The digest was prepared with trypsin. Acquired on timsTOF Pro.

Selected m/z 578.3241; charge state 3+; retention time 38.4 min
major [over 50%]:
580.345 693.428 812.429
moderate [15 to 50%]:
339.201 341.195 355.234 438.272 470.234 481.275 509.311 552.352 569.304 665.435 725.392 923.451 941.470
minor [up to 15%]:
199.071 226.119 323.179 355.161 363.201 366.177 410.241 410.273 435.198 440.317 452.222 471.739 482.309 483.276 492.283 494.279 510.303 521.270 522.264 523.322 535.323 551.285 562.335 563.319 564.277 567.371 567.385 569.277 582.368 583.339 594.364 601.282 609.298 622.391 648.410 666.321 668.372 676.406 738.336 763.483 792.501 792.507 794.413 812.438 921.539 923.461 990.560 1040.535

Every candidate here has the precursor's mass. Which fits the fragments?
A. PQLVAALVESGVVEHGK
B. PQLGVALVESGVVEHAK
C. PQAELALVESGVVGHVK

PQLVAALVESGVVEHGK, candidate A.

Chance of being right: 99%
Annotation: y3+ +HGK = 341.195, y4+ +E = 470.234, y5+ +V = 569.304, y6+ +V = 668.372, y7+ +G = 725.392, y7++ = 363.201, y8+ +S = 812.429, y9+ +E = 941.470, y10+ +V = 1040.535, b2+ +PQ = 226.119, b3+ +L = 339.201, b4+ +V = 438.272, b5+ +A = 509.311, b6+ +A = 580.345, b7+ +L = 693.428, b8+ +V = 792.501, b9+ +E = 921.539, y4-H2O+ = 452.222, y8-H2O+ = 794.413, y9-H2O+ = 923.461, b5-NH3+ = 492.283, b6-H2O+ = 562.335, b6-NH3+ = 563.319, b7-NH3+ = 676.406, b10-H2O+ = 990.560, a4+ = 410.273, a6+ = 552.352, a7+ = 665.435, int(LVAA) = 355.234, int(VEH) = 366.177